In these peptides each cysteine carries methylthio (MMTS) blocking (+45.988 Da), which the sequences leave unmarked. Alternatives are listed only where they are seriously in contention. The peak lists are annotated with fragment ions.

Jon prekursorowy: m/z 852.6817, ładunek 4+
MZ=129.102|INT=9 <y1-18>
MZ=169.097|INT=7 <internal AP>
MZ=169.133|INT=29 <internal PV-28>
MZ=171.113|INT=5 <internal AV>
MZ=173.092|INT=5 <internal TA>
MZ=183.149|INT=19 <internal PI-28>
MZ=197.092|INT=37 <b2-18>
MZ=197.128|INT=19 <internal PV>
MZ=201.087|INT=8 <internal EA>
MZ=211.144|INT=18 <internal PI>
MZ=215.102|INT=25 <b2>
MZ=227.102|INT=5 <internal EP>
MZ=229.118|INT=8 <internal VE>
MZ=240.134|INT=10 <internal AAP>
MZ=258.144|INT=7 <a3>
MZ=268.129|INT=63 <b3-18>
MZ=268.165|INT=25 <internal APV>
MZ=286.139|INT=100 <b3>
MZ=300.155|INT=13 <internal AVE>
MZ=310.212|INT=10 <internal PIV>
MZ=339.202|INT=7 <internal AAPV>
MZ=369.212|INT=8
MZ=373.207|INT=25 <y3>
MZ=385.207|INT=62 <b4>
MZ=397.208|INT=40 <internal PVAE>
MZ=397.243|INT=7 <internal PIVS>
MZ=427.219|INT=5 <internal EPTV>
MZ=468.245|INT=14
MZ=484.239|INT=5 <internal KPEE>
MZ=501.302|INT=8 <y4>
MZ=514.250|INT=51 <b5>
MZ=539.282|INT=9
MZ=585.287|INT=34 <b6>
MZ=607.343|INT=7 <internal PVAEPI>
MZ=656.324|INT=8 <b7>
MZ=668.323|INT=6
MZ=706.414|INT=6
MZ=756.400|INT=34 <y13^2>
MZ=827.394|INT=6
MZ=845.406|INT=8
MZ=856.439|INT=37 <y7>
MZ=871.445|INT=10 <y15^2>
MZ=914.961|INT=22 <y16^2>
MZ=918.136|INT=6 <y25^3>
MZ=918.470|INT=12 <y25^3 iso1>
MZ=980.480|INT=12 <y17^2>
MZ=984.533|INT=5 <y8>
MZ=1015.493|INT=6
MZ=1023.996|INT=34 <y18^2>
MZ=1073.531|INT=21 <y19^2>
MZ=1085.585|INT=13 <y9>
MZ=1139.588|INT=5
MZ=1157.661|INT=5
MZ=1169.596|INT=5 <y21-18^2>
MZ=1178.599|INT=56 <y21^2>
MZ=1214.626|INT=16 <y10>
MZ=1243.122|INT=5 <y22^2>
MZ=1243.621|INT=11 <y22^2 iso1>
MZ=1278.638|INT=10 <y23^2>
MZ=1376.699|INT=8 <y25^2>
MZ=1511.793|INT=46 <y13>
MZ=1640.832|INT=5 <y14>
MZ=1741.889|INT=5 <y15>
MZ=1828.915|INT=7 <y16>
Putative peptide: [+42.0106]-ATAVEAAPVAEPIVSMSTEPTVETKPEEKPEK (99%)
Mods: acetylation on the N-terminus
Calculated mass: 3406.7065 Da
Bond coverage: 22 of 31
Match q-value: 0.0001
Protein match: H15 domain-containing protein (AXG93_1855s1010, A0A176VLP1)
Protein's organism: Marchantia polymorpha
Measured neutral mass: 3406.698 Da
Order not fixed by the main ion series: A1-T2, P8-V9, P12-I13, P20-V22, P26-E28, P30-K32

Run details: The biological material was derived from Marchantia polymorpha. Protease for the digest: trypsin. Instrument and fragmentation method: Orbitrap Exploris 480, HCD.